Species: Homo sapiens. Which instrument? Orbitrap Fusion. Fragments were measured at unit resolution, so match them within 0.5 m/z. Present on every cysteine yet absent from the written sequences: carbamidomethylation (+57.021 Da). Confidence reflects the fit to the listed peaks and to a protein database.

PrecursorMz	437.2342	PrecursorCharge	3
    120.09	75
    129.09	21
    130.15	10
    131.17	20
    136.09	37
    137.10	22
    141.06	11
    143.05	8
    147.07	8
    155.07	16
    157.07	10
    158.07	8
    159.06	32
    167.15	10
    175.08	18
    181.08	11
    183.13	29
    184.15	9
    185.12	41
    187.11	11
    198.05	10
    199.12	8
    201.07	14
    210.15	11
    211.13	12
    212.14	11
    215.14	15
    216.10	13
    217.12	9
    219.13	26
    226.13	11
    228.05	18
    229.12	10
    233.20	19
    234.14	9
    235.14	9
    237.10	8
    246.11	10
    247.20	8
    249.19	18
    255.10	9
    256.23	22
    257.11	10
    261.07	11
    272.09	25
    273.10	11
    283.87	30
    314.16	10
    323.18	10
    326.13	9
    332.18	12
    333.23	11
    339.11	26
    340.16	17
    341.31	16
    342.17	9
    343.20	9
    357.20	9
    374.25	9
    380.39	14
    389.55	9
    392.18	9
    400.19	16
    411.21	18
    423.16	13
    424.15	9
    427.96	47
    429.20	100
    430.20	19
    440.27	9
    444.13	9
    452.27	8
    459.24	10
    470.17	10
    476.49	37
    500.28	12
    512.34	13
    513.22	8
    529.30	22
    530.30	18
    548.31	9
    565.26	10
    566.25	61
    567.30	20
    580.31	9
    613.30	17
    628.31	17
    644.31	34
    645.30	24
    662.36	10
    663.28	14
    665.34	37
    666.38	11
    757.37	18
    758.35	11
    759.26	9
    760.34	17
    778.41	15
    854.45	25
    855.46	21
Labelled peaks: y1 +R(+10) at 185.12 | y2 +F at 332.18 | y3 +P at 429.20 | y4 +H at 566.25 | y4^2+ at 283.87 | y5 +V at 665.34 | y6 +L at 778.41 | y7^2+ +T at 440.27 | y9^2+ +GS at 512.34 | b2 +AS at 159.06 | y3-18 at 411.21 | y4-18 at 548.31 | b2-18 at 141.06 | b4-18 at 326.13 | y2-18 or b7-18^2+ at 314.16 | immonium F at 120.09 | y3 13C at 430.20 | y4 13C at 567.30 | y5 13C at 666.38
Candidate: ASQGSTLVHPFR(+10) 99%
Theoretical neutral mass: 1308.6814 Da | Mass error: -0.5 ppm | Source protein: Nucleolar protein 14 (NOP14, P78316) | Location: 628-639 | Measured neutral mass: 1308.681 Da